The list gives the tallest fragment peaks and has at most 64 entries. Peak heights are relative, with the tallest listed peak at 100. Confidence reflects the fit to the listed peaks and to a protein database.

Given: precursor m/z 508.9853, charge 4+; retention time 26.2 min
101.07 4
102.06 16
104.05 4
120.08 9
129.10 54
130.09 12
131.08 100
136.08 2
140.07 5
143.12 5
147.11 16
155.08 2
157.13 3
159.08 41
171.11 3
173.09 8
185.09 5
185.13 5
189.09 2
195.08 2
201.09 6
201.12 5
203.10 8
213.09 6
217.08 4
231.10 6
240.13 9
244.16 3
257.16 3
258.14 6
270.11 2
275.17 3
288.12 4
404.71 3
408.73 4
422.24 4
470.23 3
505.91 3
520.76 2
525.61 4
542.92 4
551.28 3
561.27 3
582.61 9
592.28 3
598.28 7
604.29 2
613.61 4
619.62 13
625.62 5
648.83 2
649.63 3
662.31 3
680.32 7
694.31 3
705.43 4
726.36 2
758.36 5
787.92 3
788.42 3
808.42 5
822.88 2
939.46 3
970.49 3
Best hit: SAETEKEM[+15.9949]ATMKEEFQK
How sure: firm, 99%
Molecular formula: C84H137N21O33S2; Mass error: -0.4 ppm; Intensity explained: 77%; Observed mass: 2031.912 Da; Stretches of unproven order: S1-A2, E7-A9
Fragment matches: y1 = 147.11, y2 = 275.17, y3 = 422.24, y4 = 551.28, y5 = 680.32, y6 = 808.42, y6++ = 404.71, y7 = 939.46, y7++ = 470.23, y8++ = 520.76, y11++ = 694.31, y12++ = 758.36, y12+++ = 505.91, y13++ = 822.88, y14+++ = 582.61, y15+++ = 625.62, b2 = 159.08, b3 = 288.12, y1-H2O = 129.10, y1-NH3 = 130.09, y2-H2O = 257.16, y2-NH3 = 258.14, y5-H2O = 662.31, y12-CH4SO++ = 726.36, b3-H2O = 270.11, a2 = 131.08, int(AT-H2O) = 155.08, int(AT) = 173.09, int(AE) = 201.09, int(ET-CO) = 203.10, int(ET-H2O) = 213.09, int(ET) = 231.10, Q immonium = 101.07, E immonium = 102.06, M immonium = 104.05, F immonium = 120.08

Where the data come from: Sample from Homo sapiens. The sample: method: strong cation exchange fractionation; extract: strong cation exchange peptide fraction; fraction: SCX fraction 5. Peptides were generated by digestion with trypsin. Note that fragmentation was by HCD.